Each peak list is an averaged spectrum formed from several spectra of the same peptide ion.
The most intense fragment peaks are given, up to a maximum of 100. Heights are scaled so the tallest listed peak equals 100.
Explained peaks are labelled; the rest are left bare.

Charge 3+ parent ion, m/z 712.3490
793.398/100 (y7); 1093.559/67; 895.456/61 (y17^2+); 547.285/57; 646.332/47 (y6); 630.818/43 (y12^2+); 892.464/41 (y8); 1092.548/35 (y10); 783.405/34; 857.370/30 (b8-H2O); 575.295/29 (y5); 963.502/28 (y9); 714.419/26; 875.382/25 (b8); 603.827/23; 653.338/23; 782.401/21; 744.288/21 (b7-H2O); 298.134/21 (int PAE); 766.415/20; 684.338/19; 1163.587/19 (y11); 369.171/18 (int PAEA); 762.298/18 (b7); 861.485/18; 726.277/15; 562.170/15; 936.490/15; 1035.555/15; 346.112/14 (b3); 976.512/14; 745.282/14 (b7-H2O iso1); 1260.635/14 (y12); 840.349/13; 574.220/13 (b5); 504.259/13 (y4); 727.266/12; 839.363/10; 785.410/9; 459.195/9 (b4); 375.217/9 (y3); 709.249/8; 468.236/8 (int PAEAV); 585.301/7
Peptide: ANC[Carbamidomethyl]IDSTLPAEAVFAAEVEK
Reliability: 99%
Modified residues: carbamidomethylation on C3; Formula: C92H147N23O33S; Monoisotopic mass: 2134.0252 Da; Explained intensity: 59%; Cleavages seen: 14 of 19

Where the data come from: This sample is of Zea mays origin. The technique used to fragment the peptides was CID.